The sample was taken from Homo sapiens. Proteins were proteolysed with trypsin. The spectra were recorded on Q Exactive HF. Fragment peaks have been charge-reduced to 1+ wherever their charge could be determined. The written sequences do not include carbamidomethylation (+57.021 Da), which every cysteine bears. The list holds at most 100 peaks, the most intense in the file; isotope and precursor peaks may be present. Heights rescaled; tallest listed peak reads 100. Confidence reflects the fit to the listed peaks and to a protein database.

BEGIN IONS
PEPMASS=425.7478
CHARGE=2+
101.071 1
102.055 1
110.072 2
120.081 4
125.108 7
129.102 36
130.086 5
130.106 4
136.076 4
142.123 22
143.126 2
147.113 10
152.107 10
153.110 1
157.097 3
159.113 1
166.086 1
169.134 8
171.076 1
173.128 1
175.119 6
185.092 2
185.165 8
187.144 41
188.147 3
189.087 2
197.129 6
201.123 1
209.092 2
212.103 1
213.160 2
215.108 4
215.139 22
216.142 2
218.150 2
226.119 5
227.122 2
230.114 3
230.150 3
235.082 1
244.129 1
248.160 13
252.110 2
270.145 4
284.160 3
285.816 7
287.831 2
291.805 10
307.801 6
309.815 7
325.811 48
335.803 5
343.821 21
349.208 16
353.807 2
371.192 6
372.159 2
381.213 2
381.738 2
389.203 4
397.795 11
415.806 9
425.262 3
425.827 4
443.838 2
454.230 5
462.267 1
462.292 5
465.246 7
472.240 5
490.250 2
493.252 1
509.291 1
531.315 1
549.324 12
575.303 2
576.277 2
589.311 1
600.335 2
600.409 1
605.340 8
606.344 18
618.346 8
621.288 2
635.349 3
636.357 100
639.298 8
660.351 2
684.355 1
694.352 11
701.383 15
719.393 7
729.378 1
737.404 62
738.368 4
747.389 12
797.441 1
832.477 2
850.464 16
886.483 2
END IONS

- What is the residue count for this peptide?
  8 residues long.

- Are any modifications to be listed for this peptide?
  Modifications to report: none.

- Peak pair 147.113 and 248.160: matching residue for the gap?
  Subtraction gives 101.047, which matches the residue mass of threonine (T) (101.048).

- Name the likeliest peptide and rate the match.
  LTSSLTTK [highly likely]

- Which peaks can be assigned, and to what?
  129.102 = y1-H2O; 130.086 = y1-NH3; 130.106 = y1-H2O iso1; 147.113 = y1; 171.076 = TS-H2O internal; 173.128 = SL-CO internal; 187.144 = a2; 188.147 = a2 iso1; 189.087 = TS internal; 197.129 = b2-H2O; 201.123 = SL internal; 215.139 = b2; 216.142 = b2 iso1; 230.150 = y2-H2O; 248.160 = y2; 284.160 = b3-H2O; 349.208 = y3; 371.192 = b4-H2O; 389.203 = b4; 462.292 = y4; 531.315 = y5-H2O; 549.324 = y5; 618.346 = y6-H2O; 636.357 = y6; 719.393 = y7-H2O; 737.404 = y7

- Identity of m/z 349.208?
  m/z 349.208 represents y3, namely the last 3 residues (TTK), charge 1+.

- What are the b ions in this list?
  b2 and b4.

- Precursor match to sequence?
  Referenced to the computed m/z of 425.7477, the error is +0.4 ppm.